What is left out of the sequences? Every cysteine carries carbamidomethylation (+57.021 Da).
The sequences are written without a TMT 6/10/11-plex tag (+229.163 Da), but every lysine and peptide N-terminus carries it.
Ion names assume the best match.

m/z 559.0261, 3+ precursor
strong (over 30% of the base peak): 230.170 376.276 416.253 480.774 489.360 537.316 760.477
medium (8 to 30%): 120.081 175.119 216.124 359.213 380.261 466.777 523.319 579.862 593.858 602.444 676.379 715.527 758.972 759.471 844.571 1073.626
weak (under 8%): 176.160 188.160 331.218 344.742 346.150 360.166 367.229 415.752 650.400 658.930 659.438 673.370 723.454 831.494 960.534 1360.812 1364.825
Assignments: y1 (376.276), y2 (489.360), y3 (602.444), y4 (715.527), y5 (844.571), y7^2 (658.930), b1 (359.213), b3 (831.494), b3^2 (416.253), b4 (960.534), b4^2 (480.774), b5 (1073.626), b5^2 (537.316), b6^2 (593.858), b7^2 (650.400), a1 (331.218), whole tag (230.170)
Match: EKDEIILK (firm)
Modified residues: only the fixed ones; Calculated mass: 1674.0536 Da; Precursor error: +1.7 ppm; Cleavages seen: 6 of 7; Neutral mass: 1674.056 Da; Cleavage: one end was not made by the enzyme

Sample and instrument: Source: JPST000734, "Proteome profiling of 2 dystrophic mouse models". Origin (species): Mus musculus. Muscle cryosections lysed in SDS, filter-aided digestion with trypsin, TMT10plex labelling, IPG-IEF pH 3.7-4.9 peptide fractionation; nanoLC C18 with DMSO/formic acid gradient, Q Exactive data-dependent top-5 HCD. Sample details: strain: C57BL/6 background; material: tibialis anterior muscle; health: mixed: healthy and Duchenne muscular dystrophy models; time: 16 weeks of age; multiplexed genotypes: wild type, mdx, mdx52 (3 mice each); fraction: IEF fraction 61. Protease: trypsin. Measured on Q Exactive (HCD).